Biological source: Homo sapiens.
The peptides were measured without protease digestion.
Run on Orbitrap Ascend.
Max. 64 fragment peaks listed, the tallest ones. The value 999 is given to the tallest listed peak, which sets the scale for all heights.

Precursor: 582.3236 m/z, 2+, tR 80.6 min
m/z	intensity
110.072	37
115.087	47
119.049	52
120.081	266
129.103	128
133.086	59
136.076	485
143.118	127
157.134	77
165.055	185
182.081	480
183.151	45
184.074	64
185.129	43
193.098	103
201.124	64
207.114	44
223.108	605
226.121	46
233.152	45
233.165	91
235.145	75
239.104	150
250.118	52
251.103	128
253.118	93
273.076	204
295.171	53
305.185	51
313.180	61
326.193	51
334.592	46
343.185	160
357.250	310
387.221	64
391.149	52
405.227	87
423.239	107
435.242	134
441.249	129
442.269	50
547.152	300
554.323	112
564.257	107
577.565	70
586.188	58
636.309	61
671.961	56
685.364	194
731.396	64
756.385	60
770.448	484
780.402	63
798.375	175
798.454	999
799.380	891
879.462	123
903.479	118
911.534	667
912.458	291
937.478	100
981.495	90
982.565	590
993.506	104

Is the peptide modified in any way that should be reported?
No, none.

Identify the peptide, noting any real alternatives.
1. FLRHMILAY (confident, 99%)

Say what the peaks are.
110.072 immonium H, 120.081 immonium F, 136.076 immonium Y, 182.081 y1+, 233.165 a2+, 253.118 y2+, 343.185 b5++, 554.323 b4+, 685.364 b5+, 770.448 a6+, 798.454 b6+, 903.479 y7+, 911.534 b7+, 982.565 b8+

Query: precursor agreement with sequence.
Compared with the calculated m/z (582.3233), the error amounts to +0.5 ppm.

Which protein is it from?
Anaphase-promoting complex subunit 5 (ANAPC5, Q9UJX4), residues 135 to 143.